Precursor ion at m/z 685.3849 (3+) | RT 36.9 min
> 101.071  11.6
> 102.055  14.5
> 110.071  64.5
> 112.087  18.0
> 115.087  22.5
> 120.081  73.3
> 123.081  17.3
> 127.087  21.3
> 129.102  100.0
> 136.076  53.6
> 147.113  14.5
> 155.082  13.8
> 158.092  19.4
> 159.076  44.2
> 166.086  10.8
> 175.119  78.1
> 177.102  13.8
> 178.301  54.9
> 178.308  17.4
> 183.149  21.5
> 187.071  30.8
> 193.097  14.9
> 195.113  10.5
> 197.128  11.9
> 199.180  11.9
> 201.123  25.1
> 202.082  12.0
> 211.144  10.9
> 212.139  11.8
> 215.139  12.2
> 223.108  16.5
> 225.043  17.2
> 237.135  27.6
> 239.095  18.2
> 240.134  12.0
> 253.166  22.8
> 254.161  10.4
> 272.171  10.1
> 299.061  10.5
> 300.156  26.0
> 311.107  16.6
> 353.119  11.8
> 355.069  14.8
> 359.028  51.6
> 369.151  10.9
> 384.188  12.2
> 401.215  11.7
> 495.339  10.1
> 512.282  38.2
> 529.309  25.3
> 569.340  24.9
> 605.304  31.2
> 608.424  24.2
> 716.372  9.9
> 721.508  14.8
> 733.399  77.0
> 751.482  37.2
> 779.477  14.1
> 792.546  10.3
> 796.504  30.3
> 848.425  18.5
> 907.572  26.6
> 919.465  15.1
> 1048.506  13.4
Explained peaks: 129.102 is y1-H2O, 733.399 is y6, 120.081 is imm F, 159.076 is a2, 512.282 is y4-NH3, 751.482 is a7, 187.071 is b2, 907.572 is b8, 300.156 is b3, 529.309 is y4, 569.340 is b5, 848.425 is y7, 112.087 is imm R-NH3, 919.465 is y8, 102.055 is imm E, 147.113 is y1, 779.477 is b7, 1048.506 is y9, 495.339 is internal RPIK, 716.372 is y6-NH3
ID: DALIRPIKVEADGFPREK (0.99)
Monoisotopic mass: 2053.1320 Da
Error: +0.4 ppm
Bond coverage: 11 of 17
Protein: Alpha-2-macroglobulin (a2m, S6DEP8)
Organism: Scylla paramamosain
Measured neutral mass: 2053.133 Da

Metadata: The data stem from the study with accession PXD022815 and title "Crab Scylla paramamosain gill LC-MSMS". Derived from Scylla paramamosain. Protease used: trypsin. Fragmentation by HCD; spectra measured on Orbitrap Fusion Lumos.